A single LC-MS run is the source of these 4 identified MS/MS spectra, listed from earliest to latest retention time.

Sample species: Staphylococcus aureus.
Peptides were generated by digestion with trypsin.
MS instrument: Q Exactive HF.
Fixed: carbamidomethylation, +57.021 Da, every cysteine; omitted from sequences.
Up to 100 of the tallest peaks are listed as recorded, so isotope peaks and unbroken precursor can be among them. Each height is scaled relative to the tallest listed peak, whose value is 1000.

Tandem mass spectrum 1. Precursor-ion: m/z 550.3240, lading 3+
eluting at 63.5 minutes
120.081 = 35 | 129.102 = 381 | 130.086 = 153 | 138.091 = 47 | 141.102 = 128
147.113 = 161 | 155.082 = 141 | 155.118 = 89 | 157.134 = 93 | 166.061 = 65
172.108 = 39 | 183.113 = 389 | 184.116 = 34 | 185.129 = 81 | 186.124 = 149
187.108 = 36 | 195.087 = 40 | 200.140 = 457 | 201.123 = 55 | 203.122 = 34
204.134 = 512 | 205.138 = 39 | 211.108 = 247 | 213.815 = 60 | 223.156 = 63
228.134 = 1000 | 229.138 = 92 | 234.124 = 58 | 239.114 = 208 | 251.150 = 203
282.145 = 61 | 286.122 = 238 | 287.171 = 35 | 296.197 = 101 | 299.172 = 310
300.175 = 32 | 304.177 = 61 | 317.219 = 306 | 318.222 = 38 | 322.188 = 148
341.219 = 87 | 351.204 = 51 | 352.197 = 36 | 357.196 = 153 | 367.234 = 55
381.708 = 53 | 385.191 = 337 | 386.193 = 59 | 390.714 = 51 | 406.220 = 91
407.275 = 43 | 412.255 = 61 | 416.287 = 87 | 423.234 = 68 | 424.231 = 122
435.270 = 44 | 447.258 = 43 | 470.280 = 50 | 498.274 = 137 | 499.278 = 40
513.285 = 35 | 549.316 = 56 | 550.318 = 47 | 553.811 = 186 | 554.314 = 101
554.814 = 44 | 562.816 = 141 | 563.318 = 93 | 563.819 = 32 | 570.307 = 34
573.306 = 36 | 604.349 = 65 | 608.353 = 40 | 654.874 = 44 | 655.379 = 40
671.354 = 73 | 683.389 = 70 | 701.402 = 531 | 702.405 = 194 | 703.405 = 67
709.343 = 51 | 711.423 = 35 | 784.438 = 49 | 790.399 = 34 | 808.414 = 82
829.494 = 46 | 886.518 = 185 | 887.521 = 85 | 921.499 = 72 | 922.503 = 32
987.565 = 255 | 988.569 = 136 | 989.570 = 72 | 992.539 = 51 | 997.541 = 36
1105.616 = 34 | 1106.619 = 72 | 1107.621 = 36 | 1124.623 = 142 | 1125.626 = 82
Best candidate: INIAIHTGKPGMVIGK [99%]
Peak annotations:
y1-H2O: 129.102
y1-NH3: 130.086
y1: 147.113
internal-PG: 155.082
internal-IA-CO: 157.134
internal-IA: 185.129
y2-H2O: 186.124
y2-NH3: 187.108
a2: 200.140
y2: 204.134
y2 M+1: 205.138
b2-NH3: 211.108
internal-IH-CO: 223.156
b2: 228.134
b2 M+1: 229.138
internal-HT: 239.114
internal-IH: 251.150
internal-PGM: 286.122
internal-TGK: 287.171
internal-NIA: 299.172
internal-NIA M+1: 300.175
y3: 317.219
y3 M+1: 318.222
internal-AIH: 322.188
b3: 341.219
y7^2: 351.204
internal-IHT: 352.197
internal-PGMV: 385.191
internal-PGMV M+1: 386.193
b4: 412.255
y4: 416.287
internal-AIHT: 423.234
internal-HTGK: 424.231
internal-IAIH: 435.270
internal-PGMVI: 498.274
internal-PGMVI M+1: 499.278
y11-H2O^2: 553.811
y11-H2O^2 M+1: 554.314
y11-H2O^2 M+2: 554.814
y11^2: 562.816
y11^2 M+1: 563.318
y11^2 M+2: 563.819
y6: 604.349
y13^2: 654.874
y13^2 M+1: 655.379
y7: 701.402
y7 M+1: 702.405
y7 M+2: 703.405
y14^2: 711.423
y8: 829.494
y9: 886.518
y9 M+1: 887.521
y10: 987.565
y10 M+1: 988.569
y10 M+2: 989.570
y11-H2O: 1106.619
y11-H2O M+1: 1107.621
y11: 1124.623
y11 M+1: 1125.626

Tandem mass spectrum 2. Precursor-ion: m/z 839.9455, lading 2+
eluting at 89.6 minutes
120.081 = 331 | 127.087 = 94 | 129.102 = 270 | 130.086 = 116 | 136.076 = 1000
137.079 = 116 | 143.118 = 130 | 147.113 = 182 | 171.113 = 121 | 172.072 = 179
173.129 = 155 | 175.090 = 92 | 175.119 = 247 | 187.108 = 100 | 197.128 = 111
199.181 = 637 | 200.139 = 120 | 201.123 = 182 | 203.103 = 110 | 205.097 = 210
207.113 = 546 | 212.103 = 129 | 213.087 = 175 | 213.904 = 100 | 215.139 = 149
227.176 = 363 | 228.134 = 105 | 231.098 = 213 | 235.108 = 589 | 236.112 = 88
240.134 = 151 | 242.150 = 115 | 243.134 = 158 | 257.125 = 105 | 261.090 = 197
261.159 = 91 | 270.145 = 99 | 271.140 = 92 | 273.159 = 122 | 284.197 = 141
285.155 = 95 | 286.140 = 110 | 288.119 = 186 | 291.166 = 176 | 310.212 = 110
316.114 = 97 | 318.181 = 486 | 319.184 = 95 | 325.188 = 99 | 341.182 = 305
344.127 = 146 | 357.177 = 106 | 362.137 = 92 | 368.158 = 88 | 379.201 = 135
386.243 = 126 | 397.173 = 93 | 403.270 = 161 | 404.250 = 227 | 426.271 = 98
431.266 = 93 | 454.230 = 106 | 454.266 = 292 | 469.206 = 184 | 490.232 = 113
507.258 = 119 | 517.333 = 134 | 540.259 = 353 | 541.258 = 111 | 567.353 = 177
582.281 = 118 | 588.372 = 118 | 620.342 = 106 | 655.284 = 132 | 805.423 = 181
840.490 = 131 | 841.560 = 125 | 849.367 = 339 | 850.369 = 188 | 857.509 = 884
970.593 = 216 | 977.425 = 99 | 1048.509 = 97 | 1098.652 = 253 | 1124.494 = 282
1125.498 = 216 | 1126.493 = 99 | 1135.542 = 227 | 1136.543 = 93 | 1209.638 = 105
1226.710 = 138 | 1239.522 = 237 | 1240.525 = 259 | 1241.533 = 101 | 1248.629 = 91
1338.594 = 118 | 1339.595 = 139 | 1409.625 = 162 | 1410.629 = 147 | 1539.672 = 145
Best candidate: FGIILSNEGGALQTMK [90%]
Peak annotations:
imm F: 120.081
y1-H2O: 129.102
y1-NH3: 130.086
y1: 147.113
b2: 205.097
b3: 318.181
b3 M+1: 319.184
y3: 379.201
a4: 403.270
b4: 431.266
y4-NH3: 490.232
y4: 507.258
y5: 620.342
y8: 805.423
y10: 1048.509
y11: 1135.542
y11 M+1: 1136.543
y12: 1248.629

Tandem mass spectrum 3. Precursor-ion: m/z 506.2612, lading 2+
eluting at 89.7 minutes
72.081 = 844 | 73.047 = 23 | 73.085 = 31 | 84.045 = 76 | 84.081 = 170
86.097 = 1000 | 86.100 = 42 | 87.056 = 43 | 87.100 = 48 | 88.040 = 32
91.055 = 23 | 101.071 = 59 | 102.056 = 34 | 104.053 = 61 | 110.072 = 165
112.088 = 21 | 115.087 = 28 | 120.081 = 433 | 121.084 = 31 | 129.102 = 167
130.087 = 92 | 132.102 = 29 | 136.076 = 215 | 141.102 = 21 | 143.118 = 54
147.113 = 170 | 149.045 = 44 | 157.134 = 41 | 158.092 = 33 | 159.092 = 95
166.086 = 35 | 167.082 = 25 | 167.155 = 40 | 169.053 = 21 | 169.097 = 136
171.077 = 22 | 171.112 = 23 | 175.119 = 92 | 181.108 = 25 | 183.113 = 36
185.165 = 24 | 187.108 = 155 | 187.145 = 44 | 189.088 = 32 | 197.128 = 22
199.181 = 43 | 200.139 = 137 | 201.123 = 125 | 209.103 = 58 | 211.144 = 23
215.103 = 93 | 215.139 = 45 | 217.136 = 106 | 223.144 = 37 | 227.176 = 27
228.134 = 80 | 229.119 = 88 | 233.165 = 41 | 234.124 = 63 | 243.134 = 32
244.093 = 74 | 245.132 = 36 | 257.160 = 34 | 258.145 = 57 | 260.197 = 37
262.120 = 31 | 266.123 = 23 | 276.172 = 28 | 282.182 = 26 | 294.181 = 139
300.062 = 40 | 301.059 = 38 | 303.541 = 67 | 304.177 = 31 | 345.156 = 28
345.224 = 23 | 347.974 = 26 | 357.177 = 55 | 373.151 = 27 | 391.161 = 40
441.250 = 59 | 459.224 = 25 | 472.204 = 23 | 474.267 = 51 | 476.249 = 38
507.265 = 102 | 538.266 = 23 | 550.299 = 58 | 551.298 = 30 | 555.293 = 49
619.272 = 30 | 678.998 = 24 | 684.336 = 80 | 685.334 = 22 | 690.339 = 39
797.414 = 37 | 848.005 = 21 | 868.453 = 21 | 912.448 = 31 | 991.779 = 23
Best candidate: VDIENFFK [99%]
Peak annotations:
imm V: 72.081
imm V M+1: 73.085
imm E-H2O: 84.045
imm K-NH3: 84.081
imm L/I: 86.097
imm N: 87.056
imm L/I M+1: 87.100
imm D: 88.040
imm E: 102.056
imm F: 120.081
imm F M+1: 121.084
y1-H2O: 129.102
y1-NH3: 130.087
y1: 147.113
a2: 187.108
internal-DI-CO: 201.123
b2: 215.103
internal-IE-CO: 215.139
internal-DI: 229.119
internal-NF-CO: 234.124
internal-IE: 243.134
internal-EN: 244.093
internal-NF: 262.120
y2-H2O: 276.172
y2: 294.181
internal-IEN: 357.177
internal-ENF-H2O: 373.151
internal-ENF: 391.161
y3: 441.250
internal-DIEN: 472.204
y4-NH3: 538.266
y4: 555.293
y5: 684.336
y5 M+1: 685.334
y6: 797.414
y7: 912.448

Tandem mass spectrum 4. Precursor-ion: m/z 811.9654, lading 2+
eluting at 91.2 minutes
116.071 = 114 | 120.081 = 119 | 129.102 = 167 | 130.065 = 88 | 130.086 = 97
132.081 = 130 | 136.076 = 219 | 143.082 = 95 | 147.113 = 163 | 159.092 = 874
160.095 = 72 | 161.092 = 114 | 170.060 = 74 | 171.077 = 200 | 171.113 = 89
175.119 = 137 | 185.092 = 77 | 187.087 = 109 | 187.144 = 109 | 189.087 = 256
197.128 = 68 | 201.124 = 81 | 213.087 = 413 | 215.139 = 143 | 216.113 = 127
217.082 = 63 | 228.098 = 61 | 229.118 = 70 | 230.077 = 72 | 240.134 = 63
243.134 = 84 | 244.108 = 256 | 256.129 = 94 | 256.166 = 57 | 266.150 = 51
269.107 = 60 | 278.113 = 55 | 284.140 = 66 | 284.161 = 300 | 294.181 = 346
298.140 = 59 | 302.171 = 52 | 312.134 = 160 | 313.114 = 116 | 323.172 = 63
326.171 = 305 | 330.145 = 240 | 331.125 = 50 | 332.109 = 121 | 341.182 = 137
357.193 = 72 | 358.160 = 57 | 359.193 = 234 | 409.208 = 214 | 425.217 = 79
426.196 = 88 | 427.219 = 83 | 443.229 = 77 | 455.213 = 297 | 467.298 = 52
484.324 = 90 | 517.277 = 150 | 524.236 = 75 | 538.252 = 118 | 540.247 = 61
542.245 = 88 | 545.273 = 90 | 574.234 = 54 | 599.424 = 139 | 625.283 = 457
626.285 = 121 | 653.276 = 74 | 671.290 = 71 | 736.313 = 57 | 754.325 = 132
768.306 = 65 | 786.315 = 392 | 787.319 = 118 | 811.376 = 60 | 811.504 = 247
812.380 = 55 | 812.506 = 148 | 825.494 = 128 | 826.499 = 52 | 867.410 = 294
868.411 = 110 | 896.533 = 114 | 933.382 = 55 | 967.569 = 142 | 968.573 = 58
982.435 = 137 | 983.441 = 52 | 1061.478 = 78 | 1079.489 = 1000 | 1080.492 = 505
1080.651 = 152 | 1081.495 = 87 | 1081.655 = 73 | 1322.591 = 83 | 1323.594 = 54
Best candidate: NDTLVIAAGGGGIPVIR [90%]
Peak annotations:
y1: 175.119
b2: 230.077
b3-H2O: 313.114
b3: 331.125
b4-H2O: 426.196
y4-NH3: 467.298
y4: 484.324
y9: 825.494
y9 M+1: 826.499
y10: 896.533
y11: 967.569
y11 M+1: 968.573
y12: 1080.651
y12 M+1: 1081.655